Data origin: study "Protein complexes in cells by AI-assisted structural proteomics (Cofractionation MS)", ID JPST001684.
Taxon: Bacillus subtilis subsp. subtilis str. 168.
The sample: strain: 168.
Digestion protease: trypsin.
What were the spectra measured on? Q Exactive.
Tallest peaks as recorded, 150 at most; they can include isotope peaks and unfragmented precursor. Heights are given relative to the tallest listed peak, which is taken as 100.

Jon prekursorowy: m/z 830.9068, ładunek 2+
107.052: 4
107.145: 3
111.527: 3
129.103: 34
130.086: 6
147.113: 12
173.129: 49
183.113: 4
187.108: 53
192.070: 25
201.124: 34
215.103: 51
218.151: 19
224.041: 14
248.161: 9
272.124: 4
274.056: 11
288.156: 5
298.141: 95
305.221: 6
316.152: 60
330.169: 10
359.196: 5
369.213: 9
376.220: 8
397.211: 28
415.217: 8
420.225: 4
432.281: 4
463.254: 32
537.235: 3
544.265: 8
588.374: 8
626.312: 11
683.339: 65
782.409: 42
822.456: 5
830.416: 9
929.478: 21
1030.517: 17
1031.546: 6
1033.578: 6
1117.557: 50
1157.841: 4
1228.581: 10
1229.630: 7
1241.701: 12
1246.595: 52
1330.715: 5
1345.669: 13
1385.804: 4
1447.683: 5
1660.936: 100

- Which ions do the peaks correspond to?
  298.141 -> b3-H2O, 683.339 -> y6, 316.152 -> b3, 187.108 -> a2, 1246.595 -> y11, 215.103 -> b2, 1117.557 -> y10, 173.129 -> internal-VT-CO, 782.409 -> y7, 129.103 -> y1-H2O, 201.124 -> internal-VT, 463.254 -> y4, 397.211 -> b4-H2O, 929.478 -> y8, 1030.517 -> y9, 1345.669 -> y12, 147.113 -> y1, 626.312 -> y5, 1228.581 -> y11-H2O, 330.169 -> internal-TVE, 248.161 -> y2, 415.217 -> b4, 544.265 -> b5, 376.220 -> y3, 130.086 -> y1-NH3, 288.156 -> a3, 359.196 -> y3-NH3, 183.113 -> internal-VT-H2O

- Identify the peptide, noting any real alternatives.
  #1 DVTVESTFVGYSQTK (0.99)

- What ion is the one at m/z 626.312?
  Assignment for m/z 626.312: y5, i.e. the last 5 residues (YSQTK), charge 1+.

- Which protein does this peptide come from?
  Alanine--tRNA ligase (alaS, O34526), residues 452 to 466.